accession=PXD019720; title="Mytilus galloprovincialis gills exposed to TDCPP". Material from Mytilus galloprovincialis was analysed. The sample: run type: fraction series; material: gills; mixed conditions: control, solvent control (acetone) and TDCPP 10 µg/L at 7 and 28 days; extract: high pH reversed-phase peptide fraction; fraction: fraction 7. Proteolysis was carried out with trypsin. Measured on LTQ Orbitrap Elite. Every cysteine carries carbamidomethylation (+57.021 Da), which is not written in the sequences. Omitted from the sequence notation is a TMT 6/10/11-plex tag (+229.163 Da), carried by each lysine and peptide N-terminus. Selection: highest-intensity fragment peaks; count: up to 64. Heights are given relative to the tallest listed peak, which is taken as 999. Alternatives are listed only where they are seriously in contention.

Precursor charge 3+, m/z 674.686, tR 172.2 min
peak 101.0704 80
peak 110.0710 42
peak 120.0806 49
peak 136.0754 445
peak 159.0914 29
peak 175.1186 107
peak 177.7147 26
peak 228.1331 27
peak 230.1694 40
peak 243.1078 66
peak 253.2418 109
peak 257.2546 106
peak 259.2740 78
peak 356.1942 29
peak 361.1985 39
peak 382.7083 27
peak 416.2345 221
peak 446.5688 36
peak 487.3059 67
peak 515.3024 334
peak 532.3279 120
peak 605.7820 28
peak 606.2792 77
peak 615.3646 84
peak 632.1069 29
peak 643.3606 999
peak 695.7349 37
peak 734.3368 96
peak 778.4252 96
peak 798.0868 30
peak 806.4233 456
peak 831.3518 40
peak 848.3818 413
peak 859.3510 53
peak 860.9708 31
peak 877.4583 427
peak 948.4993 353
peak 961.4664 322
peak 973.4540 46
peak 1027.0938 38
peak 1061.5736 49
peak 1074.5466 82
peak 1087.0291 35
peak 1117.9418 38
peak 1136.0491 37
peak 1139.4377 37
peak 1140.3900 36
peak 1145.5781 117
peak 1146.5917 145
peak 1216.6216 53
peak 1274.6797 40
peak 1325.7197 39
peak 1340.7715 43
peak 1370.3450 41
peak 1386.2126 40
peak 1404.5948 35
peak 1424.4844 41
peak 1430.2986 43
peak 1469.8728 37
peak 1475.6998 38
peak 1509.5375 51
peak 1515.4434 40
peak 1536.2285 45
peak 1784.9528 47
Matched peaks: 643.3606 = b4, 806.4233 = b5, 136.0754 = immonium Y, 877.4583 = b6, 848.3818 = y6, 948.4993 = b7, 515.3024 = b3, 961.4664 = y7, 416.2345 = b2, 1145.5781 = y9, 175.1186 = y1, 778.4252 = a5, 734.3368 = y5, 615.3646 = a4, 1074.5466 = y8, 101.0704 = immonium Q, 606.2792 = y4, 487.3059 = a3, 243.1078 = NQ internal, 1216.6216 = y10, 1061.5736 = b8, 831.3518 = y6-NH3, 230.1694 = tag ion, 361.1985 = y2, 356.1942 = INQ internal, 159.0914 = immonium W, 228.1331 = VQ internal
First choice: GEVQYAALINQMNWR (confidence 99%)
Mods: only the fixed ones; Calculated mass: 2021.0356 Da; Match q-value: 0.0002; Measured neutral mass: 2021.036 Da